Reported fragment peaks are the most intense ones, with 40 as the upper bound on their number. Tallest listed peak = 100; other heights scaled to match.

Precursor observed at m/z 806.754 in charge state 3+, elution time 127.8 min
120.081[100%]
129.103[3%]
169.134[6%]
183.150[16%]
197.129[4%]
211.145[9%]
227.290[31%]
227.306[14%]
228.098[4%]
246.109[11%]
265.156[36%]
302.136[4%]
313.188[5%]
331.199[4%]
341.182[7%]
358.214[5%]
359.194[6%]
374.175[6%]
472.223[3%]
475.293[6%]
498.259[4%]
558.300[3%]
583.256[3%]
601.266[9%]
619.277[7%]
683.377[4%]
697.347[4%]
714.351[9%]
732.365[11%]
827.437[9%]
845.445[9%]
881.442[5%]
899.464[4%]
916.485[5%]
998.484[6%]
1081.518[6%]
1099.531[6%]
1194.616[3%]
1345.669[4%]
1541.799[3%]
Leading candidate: SGTIMELLAEDGKPVSVDTPLFV 90%
Modifications: none
Molecular formula: C108H176N24O36S
Calculated monoisotopic mass: 2417.2400 Da
Explained intensity: 75%
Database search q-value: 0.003
Cleavage: one end was not made by the enzyme
Order not fixed by the main ion series: S1-T3, M5-E6, E10-K13, P14-V15, S16-T19, P20-L21, F22-V23
Ion assignments:
120.081,Imm-F
169.134,internal PV-CO
183.150,internal PL-CO
197.129,internal PV
211.145,internal PL
228.098,b3-H2O
246.109,b3
265.156,y2
302.136,internal SVD
331.199,a4
341.182,b4-H2O
358.214,internal PLF
359.194,b4
374.175,internal IME
472.223,b5-H2O
475.293,y4
498.259,internal PVSVD
601.266,b6-H2O
619.277,b6
714.351,b7-H2O
732.365,b7
827.437,b8-H2O
845.445,b8
916.485,b9
1345.669,b13
1541.799,b15

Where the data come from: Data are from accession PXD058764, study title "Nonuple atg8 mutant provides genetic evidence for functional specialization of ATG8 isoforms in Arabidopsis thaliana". The sample was obtained from Arabidopsis thaliana. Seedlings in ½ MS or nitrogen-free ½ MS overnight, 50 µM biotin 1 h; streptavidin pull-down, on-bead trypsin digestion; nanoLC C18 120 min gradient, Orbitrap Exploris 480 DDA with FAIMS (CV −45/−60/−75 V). Recorded for this sample: strain: Col-0; material: seedlings, 7-day-old; extract: streptavidin pull-down of biotinylated proteins, on-bead trypsin digest. Proteins were subjected to digestion with trypsin. How were the spectra acquired? On Orbitrap Exploris 480, using HCD.